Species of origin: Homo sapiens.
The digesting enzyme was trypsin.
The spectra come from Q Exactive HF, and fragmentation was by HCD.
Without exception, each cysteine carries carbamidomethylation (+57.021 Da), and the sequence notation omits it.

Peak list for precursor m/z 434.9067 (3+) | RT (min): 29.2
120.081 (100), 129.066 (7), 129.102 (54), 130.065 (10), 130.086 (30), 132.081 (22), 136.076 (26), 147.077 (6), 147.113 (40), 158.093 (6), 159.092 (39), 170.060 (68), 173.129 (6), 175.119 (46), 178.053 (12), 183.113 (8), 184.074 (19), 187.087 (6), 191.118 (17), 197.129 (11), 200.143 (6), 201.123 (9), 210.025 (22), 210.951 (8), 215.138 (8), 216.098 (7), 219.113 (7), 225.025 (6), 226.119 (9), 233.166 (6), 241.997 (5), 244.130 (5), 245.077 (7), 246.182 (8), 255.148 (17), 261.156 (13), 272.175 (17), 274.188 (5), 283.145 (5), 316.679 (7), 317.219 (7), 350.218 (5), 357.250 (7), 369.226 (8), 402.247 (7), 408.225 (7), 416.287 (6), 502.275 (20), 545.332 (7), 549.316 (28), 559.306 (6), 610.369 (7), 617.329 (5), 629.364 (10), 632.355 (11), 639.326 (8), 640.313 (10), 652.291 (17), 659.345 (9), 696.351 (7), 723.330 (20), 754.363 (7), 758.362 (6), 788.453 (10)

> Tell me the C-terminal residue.
Lysine, symbol K.

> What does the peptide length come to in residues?
The peptide is 11 residues long.

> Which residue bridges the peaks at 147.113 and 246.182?
Delta = 99.069; match: valine (V) (residue mass 99.068).

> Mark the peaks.
147.113,y1 +K
246.182,y2 +V
317.219,y3 +A
416.287,y4 +V
545.332,y5 +E
788.453,y7 +DK
502.275,y9(2+) +SQ
129.102,y1-18
130.086,y1-17
272.175,a2
159.092,imm W

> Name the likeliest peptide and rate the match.
* WISQDKEVAVK - confident

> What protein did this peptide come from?
Mitogen-activated protein kinase kinase kinase 20 (MAP3K20, Q9NYL2), residues 35 to 45.